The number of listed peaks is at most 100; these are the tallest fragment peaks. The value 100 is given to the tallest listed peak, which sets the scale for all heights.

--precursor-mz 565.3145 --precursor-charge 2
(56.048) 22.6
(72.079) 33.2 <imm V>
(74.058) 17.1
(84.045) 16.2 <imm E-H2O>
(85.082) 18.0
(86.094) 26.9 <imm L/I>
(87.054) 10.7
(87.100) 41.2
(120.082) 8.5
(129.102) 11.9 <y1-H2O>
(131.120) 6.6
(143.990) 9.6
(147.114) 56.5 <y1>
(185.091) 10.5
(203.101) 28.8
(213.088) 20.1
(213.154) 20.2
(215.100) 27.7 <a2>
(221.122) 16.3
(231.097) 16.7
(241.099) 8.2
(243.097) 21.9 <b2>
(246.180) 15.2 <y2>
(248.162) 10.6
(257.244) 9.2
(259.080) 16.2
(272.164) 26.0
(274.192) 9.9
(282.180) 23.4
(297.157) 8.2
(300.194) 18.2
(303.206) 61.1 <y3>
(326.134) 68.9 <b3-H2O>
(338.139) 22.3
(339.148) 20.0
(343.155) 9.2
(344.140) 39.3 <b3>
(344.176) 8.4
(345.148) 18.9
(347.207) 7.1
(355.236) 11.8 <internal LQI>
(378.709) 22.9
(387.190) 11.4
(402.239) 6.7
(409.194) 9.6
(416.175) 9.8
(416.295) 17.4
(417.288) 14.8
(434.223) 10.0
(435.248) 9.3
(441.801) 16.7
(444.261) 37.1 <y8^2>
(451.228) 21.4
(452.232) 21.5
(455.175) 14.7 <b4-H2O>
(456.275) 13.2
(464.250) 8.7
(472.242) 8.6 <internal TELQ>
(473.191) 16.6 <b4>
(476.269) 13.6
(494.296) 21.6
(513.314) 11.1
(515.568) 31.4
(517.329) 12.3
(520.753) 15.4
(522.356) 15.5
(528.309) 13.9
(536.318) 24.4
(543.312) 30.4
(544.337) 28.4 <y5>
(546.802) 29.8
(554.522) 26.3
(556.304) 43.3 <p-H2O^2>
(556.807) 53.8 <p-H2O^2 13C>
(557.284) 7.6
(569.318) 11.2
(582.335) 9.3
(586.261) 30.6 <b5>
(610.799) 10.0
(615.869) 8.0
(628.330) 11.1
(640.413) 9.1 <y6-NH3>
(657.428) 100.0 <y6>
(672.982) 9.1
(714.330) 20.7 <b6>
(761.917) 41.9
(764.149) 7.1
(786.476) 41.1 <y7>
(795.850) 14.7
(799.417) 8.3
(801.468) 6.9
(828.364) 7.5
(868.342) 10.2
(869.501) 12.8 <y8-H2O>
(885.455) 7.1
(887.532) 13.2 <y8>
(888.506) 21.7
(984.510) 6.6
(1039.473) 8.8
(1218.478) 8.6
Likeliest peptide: (fo)-DVTELQIGVK
Probability correct: 90%
Modifications: formylation on the N-terminus; Chemical formula: C49H84N12O18; Calculated monoisotopic mass: 1128.6027 Da; Precursor mass error: +10.4 ppm; Backbone bonds with an ion: 8 of 9; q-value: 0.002; Protein match: peptidylprolyl isomerase (L484_015820, W9RP68)

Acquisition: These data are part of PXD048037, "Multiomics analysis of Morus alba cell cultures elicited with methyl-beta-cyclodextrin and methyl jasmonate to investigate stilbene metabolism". The specimen is from Morus alba. The sample: material: suspension culture cells; extract: total protein, phenol extraction, tryptic digest. Digested with trypsin. Setup: 6550 iFunnel Q-TOF LC/MS, CID.